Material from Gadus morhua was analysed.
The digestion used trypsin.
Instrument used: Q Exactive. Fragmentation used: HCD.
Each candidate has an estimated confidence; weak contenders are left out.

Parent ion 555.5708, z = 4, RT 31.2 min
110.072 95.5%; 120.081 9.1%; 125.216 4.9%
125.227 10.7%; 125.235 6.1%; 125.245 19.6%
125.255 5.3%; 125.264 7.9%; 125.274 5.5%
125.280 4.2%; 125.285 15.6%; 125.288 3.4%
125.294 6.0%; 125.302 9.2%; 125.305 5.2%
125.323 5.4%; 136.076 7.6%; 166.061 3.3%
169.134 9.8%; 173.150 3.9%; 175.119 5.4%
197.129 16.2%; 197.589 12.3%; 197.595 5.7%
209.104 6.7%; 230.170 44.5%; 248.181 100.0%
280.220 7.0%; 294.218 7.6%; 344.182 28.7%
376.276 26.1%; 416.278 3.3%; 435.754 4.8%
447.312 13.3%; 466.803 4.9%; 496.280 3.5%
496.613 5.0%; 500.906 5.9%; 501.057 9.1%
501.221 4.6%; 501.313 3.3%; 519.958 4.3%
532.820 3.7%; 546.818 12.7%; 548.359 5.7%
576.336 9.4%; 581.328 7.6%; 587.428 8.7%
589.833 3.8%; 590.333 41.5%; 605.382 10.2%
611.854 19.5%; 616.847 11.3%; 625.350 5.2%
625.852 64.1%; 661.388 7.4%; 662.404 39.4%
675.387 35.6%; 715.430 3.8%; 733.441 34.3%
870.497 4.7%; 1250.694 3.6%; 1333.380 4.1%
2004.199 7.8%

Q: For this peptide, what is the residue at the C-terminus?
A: K, lysine.

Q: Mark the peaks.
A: H immonium 110.072, F immonium 120.081, int HA 209.104, tag ion 230.170, b1++ 294.218, y1 376.276, b3++ 416.278, y7++ 435.754, y2 447.312, b4++ 466.803, b9+++ 496.280, b9+++ isotope 496.613, b10+++ 519.958, b5++ 546.818, y3 548.359, b6-H2O++ 581.328, b1 587.428, b6++ 590.333, y4 605.382, b7-H2O++ 616.847, b7++ 625.852, y5 662.404, b8++ 675.387, y6-H2O 715.430, y6 733.441, y7 870.497, b7 1250.694

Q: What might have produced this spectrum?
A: [+229.1629]-K[+229.1629]PFTC[+57.0215]SAVHAGGTAK[+229.1629]
Confidence: 99%
Alternative assignments: none

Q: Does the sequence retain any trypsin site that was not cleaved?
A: No, none.

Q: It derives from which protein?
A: Ig-like domain-containing protein (A0A8C5A1S2), residues 232 to 246 (other genes whose proteins hold it: 4).